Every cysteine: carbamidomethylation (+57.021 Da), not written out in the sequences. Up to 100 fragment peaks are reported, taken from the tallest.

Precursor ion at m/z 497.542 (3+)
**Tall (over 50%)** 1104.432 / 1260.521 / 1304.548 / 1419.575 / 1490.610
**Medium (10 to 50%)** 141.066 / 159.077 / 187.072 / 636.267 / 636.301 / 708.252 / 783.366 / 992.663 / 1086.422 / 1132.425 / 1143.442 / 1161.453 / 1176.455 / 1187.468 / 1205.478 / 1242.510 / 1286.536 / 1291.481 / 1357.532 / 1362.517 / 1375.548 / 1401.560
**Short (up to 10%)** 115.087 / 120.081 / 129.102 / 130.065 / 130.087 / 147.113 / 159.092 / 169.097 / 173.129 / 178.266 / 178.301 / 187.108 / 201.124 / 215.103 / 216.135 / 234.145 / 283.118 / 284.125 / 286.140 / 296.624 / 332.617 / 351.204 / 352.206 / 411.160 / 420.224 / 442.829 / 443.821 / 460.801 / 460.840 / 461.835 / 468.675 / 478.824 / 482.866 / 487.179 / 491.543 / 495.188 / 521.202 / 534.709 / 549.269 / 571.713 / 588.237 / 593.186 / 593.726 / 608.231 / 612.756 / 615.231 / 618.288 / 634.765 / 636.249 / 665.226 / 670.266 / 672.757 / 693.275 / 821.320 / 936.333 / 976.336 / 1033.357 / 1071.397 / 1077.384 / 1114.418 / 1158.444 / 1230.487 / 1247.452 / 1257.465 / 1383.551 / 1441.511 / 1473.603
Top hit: no peptide assigned

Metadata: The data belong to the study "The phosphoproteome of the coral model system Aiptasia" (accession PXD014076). In terms of species, the sample is from Exaiptasia diaphana. The digestion used trypsin. Fragments with a clear isotope pattern were recalculated as singly charged ions.